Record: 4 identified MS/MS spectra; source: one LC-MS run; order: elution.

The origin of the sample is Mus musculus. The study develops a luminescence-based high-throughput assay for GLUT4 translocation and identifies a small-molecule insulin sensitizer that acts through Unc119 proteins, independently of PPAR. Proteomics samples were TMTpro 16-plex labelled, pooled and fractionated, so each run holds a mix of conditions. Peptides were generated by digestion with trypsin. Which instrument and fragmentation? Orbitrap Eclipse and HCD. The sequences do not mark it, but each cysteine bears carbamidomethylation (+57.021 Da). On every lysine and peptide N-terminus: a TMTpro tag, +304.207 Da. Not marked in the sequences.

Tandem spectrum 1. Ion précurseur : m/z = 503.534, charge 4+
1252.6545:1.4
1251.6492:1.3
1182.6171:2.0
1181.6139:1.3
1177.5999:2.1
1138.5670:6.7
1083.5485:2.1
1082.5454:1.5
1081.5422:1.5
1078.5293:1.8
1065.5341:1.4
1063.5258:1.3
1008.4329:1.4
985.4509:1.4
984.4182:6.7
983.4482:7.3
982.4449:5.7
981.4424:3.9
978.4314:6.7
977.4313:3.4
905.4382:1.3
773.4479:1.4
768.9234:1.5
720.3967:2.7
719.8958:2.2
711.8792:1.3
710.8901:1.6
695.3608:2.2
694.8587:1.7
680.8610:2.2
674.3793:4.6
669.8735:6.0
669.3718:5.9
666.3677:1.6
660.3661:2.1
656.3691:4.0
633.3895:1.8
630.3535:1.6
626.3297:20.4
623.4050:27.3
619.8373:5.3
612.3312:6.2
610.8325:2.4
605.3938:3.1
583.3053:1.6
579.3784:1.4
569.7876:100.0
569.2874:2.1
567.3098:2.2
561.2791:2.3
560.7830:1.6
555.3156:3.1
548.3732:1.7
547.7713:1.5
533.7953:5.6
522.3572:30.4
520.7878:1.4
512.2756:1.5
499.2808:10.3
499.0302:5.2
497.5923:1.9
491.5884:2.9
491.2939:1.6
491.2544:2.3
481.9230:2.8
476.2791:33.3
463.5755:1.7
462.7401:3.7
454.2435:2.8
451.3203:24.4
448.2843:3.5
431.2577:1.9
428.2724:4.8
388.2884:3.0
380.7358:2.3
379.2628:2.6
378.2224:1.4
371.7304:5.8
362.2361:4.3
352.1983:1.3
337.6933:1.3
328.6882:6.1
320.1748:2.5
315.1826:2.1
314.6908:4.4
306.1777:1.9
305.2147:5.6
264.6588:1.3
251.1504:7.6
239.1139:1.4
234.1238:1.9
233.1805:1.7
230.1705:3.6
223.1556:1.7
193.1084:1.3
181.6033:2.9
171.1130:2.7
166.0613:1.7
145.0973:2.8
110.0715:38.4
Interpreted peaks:
110.0715: H immonium
223.1556: internal LH-28
239.1139: internal HT
251.1504: internal LH
305.2147: whole tag
352.1983: internal LHT
362.2361: b_1
371.7304: y_4-18^2
380.7358: y_4^2
428.2724: y_5-18^2
448.2843: a_2
451.3203: y_1
476.2791: b_2
499.0302: precursor-18^4
499.2808: precursor-17^4
522.3572: y_2
555.3156: b_3-18
605.3938: y_3-18
610.8325: y_8-18^2
619.8373: y_8^2
623.4050: y_3
656.3691: b_4-18
660.3661: y_9-18^2
669.3718: y_9^2
669.8735: y_9^2 iso1
674.3793: b_4
694.8587: b_10^2
695.3608: b_10^2 iso1
710.8901: y_10-18^2
719.8958: y_10^2
720.3967: y_10^2 iso1
773.4479: b_5
1138.5670: b_8
1251.6492: b_9
1252.6545: b_9 iso1
Match: GNPTVEVDLHTAK with a sodium ion in place of a proton (+21.982 Da); the site is not settled
Match probability: 90%
Protein's organism: Mus musculus

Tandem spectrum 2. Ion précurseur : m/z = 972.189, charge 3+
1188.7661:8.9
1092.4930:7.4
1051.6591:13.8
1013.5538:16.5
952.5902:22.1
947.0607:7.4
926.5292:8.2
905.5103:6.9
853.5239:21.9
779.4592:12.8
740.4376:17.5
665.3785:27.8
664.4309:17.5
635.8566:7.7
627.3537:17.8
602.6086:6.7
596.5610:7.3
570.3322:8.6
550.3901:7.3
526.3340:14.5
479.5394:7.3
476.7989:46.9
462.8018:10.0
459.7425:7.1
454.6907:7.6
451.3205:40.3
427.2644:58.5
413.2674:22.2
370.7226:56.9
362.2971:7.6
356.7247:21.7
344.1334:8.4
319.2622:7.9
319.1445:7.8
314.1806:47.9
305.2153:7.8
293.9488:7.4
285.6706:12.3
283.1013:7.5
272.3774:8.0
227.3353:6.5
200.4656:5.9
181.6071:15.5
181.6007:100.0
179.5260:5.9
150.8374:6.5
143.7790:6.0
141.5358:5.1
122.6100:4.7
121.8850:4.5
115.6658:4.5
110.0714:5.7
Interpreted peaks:
110.0714: H immonium
285.6706: b_3^2
305.2153: whole tag
314.1806: b_4^2
370.7226: b_5^2
427.2644: b_6^2
451.3205: y_1
476.7989: b_7^2
526.3340: b_8^2
550.3901: y_2
570.3322: b_3
627.3537: b_4
664.4309: y_3
665.3785: b_10^2
740.4376: b_5
779.4592: y_4
853.5239: b_6
926.5292: y_5
952.5902: b_7
1013.5538: y_6
1051.6591: b_8
Match: GAHGIIVVYDVTDQESFN[+0.9840]NVK
Match probability: 98%
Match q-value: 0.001; Protein's organism: Mus musculus; Order not fixed by the main ion series: G1-H3, Y9-D10, V11-E15

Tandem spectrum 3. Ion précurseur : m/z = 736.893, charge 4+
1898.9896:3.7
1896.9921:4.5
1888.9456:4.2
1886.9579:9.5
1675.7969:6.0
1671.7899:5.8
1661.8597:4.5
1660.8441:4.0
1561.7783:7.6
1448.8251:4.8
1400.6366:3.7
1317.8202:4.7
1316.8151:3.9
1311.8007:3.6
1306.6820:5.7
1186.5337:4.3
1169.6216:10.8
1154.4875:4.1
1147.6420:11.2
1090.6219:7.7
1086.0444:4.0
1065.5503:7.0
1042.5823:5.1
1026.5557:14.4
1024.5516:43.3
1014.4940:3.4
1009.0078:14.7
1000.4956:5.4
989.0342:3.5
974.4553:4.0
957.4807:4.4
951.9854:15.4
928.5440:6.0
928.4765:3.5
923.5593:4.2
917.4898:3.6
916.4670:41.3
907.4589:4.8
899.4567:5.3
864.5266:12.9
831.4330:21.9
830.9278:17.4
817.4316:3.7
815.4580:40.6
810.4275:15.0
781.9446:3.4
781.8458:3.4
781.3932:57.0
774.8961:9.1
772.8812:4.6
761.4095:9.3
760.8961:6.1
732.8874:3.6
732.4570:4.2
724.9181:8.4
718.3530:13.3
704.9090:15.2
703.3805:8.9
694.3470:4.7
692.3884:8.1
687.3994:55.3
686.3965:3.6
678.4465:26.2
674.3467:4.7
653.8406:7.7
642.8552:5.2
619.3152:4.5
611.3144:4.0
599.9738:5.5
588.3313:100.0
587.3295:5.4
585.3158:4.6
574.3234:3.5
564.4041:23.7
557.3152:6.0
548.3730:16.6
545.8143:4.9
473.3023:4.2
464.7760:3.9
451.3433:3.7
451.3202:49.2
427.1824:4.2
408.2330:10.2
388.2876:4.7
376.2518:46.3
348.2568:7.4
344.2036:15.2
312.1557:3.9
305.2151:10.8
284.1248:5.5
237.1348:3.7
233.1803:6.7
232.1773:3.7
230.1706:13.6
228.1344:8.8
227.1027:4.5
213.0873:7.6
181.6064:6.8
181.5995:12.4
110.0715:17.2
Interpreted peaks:
110.0715: H immonium
213.0873: internal PD
227.1027: internal PE
228.1344: internal VQ
237.1348: internal VH
284.1248: internal APD
305.2151: whole tag
312.1557: internal PDV
348.2568: a_1
376.2518: b_1
451.3202: y_1
473.3023: b_2
545.8143: y_6^2
564.4041: y_2
574.3234: y_7^2
588.3313: b_3
611.3144: y_13^3
642.8552: y_8^2
678.4465: y_3
687.3994: b_4
692.3884: y_9^2
760.8961: y_10^2
810.4275: y_11^2
815.4580: b_5
864.5266: y_4
899.4567: b_14^2
907.4589: y_13-18^2
916.4670: y_13^2
928.5440: b_6
951.9854: y_14^2
1000.4956: y_15-17^2
1009.0078: y_15^2
1042.5823: b_7
1065.5503: y_16^2
1090.6219: y_6
1147.6420: y_7
1561.7783: b_12
1660.8441: b_13
1661.8597: b_13 iso1
Match: APDVQLNAPDVDVHGPEWNLK and a sodium ion in place of a proton (+21.982 Da), position not fixed by the fragments
Match probability: 90%
Protein's organism: Mus musculus

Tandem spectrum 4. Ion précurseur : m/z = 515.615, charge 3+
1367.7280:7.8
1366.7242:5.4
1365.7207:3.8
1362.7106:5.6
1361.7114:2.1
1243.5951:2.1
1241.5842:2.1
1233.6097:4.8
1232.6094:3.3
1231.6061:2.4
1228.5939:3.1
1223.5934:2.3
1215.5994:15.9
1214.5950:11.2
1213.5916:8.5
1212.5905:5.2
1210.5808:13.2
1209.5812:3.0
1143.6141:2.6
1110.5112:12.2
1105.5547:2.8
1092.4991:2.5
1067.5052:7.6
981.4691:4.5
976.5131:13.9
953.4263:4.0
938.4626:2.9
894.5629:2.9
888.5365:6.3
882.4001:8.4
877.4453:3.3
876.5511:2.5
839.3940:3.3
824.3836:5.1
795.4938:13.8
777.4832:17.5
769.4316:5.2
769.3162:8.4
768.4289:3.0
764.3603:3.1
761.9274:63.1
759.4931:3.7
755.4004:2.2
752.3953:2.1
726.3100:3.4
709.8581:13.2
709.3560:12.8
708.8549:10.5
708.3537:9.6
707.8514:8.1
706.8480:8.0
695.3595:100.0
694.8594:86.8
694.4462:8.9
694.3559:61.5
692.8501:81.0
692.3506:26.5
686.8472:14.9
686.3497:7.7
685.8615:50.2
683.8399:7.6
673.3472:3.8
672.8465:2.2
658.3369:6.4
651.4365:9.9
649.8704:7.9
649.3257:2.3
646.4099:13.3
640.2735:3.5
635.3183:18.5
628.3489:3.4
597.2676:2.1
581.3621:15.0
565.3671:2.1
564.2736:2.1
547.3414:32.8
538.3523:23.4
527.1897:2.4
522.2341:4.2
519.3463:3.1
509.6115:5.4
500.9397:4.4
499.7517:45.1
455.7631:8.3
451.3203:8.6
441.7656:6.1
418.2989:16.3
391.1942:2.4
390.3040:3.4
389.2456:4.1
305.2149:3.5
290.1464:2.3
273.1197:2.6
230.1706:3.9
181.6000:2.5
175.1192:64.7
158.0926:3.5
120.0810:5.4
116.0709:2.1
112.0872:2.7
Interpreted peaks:
112.0872: R-17 immonium
158.0926: y_1-17
175.1192: y_1
273.1197: y_2-17
290.1464: y_2
305.2149: whole tag
390.3040: a_1
391.1942: y_3
418.2989: b_1
499.7517: y_8^2
509.6115: precursor-18^3
519.3463: a_2
522.2341: y_4
547.3414: b_2
564.2736: y_9^2
635.3183: y_5
646.4099: b_3
759.4931: b_4
769.3162: y_6-17
882.4001: y_7-17
981.4691: y_8-17
1110.5112: y_9-17
Match: IEVIEIMTDR + a sodium ion in place of a proton (+21.982 Da) (site open)
Match probability: 90%